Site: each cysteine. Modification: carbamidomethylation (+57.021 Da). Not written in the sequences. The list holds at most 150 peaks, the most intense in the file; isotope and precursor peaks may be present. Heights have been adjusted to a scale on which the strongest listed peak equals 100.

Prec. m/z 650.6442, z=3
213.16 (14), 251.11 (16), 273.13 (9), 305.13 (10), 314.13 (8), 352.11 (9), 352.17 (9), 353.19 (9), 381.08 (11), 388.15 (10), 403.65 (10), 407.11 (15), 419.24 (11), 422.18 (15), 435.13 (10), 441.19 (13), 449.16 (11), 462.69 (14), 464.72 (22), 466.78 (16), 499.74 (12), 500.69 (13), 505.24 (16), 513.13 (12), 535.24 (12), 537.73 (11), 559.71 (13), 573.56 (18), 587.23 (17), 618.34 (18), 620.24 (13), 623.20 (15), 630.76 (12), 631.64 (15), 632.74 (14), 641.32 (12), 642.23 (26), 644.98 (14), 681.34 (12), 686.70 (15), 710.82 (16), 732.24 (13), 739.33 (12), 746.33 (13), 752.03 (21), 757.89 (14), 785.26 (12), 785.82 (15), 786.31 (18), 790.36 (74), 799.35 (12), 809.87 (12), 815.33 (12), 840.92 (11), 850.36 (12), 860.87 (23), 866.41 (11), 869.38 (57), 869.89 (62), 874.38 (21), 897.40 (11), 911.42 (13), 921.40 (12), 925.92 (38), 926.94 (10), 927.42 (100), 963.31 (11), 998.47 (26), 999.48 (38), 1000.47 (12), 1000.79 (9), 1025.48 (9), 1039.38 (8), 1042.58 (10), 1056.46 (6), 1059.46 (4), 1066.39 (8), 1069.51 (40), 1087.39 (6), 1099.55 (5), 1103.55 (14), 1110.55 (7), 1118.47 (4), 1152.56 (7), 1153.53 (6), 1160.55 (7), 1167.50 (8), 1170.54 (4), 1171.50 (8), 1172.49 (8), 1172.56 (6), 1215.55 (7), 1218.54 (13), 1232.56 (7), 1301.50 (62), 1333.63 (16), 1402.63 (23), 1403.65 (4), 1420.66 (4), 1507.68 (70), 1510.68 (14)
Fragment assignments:
505.24  y4
790.36  y7
927.42  y8
998.47  y9
499.74  y9++
1069.51  y10
1170.54  y11
1333.63  y12
1420.66  y13
710.82  y13++
1507.68  y14
869.38  y16++
925.92  y17++
213.16  b2
1160.55  b11
1152.56  y11-H2O
1153.53  y11-NH3
1402.63  y13-H2O
809.87  y15-H2O++
860.87  y16-NH3++
Sequence: VITESSYTAAHGDLDTNR
Match confidence: 99%
Theoretical neutral mass: 1948.9126 Da | Precursor error: -1.0 ppm | Backbone bonds with an ion: 11 of 17 | Protein match: Fibrous sheath-interacting protein 2 (Fsip2, A2ARZ3) | Residues: 6563-6580 | Protein's organism: Mus musculus

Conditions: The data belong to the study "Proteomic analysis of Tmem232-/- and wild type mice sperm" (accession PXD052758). The material is from Mus musculus. Recorded for this sample: material: sperm from caudal epididymis; time: 8 weeks old; multiplexed genotypes: Tmem232 knockout and wild type. Digested with trypsin. Spectra from timsTOF Pro. Note that fragments of known charge are reported as if singly charged.